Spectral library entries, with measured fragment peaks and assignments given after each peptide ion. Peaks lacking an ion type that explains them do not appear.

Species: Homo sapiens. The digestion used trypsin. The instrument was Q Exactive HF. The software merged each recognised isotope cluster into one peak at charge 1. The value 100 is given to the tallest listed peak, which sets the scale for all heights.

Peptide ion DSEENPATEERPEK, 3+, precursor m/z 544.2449
-----
1056.535	100 "y9"
888.436	76 "y7"
175.071	56 "a2"
147.113	42 "y1"
959.476	29 "y8"
658.353	27 "y5"
520.254	26 "y9-NH3^2+"
203.065	24 "b2"
185.055	20 "b2-H2O"
787.388	18 "y6"
314.100	16 "b3-H2O"
706.321	16 "y12-NH3^2+"
-----
Probability: 0.99

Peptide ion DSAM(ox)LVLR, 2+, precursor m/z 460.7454
-----
175.119	100 "y1"
500.355	98 "y4"
654.430	59 "y6-CH4SO"
583.392	58 "y5-CH4SO"
387.272	48 "y3"
175.071	41 "a2"
185.055	37 "b2-H2O"
288.202	36 "y2"
256.093	32 "b3-H2O"
203.066	24 "b2"
647.388	22 "y5"
271.176	19 "y2-NH3"
718.426	18 "y6"
274.103	15 "b3"
158.092	14 "y1-NH3"
421.135	7 "b4"
-----
Probability: 0.99

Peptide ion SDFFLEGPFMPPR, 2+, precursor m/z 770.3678
-----
801.405	100 "y7"
930.448	70 "y8"
369.224	59 "y3"
1043.529	52 "y9"
350.134	38 "b3"
744.386	34 "y6"
175.118	18 "y1"
352.197	16 "y3-NH3"
295.142	14 "int FF"
1190.600	14 "y10"
267.148	13 "int FF-CO"
233.164	11 "int FL-CO"
497.202	10 "b4"
261.159	9 "int FL"
215.138	7 "int LE-CO"
203.066	7 "b2"
272.170	6 "y2"
469.204	6 "a4"
243.134	5 "int LE"
912.437	5 "y8-H2O"
158.092	5 "y1-NH3"
500.264	5 "y4"
410.171	4 "int DFF"
155.081	4 "int GP"
263.102	4 "int DF"
332.122	4 "b3-H2O"
-----
Probability: 0.99

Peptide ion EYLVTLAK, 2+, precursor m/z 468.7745
-----
432.281	100 "y4"
265.118	64 "a2"
218.149	60 "y2"
531.351	55 "y5"
147.112	44 "y1"
644.431	41 "y6"
187.144	34 "int TL-CO"
331.233	27 "y3"
215.138	26 "int TL"
185.165	24 "int LV-CO"
157.133	22 "int LA-CO"
201.123	16 "y2-NH3"
197.128	15 "int TL-H2O"
314.206	15 "y3-NH3"
388.185	12 "b3-H2O"
185.128	11 "int LA"
200.138	11 "y2-H2O"
293.112	9 "b2"
213.159	8 "int LV"
275.100	8 "b2-H2O"
513.341	8 "y5-H2O"
-----
Probability: 0.99